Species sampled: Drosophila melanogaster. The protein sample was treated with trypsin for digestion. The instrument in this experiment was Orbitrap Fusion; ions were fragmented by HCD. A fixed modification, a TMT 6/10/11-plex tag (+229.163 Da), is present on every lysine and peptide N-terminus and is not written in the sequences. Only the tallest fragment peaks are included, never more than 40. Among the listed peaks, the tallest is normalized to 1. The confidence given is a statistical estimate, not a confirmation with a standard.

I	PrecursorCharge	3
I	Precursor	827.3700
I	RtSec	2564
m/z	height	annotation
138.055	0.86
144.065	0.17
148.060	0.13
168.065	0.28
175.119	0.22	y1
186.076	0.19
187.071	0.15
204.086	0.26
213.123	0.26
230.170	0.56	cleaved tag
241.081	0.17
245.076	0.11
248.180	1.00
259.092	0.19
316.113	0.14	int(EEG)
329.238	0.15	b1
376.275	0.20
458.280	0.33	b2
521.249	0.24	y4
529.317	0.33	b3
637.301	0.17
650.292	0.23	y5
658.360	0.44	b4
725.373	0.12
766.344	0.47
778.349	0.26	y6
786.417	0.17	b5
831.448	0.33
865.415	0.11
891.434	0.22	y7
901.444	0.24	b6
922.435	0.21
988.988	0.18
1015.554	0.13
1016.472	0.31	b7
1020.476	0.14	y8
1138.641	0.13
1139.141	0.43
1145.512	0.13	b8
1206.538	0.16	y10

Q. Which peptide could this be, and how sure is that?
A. VEAEQDDEEGEELQEMQSR
Conf.: 0.99
Next best: none

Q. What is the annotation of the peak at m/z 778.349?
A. The ion y6 accounts for m/z 778.349: the last 6 residues (QEMQSR), charge 1+.

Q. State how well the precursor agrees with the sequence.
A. Calculated m/z 827.3693 implies an error of +0.9 ppm.

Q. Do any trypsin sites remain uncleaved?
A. No missed sites.

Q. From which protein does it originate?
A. GH14561p (Vps24, Q9VN02), residues 199 to 217.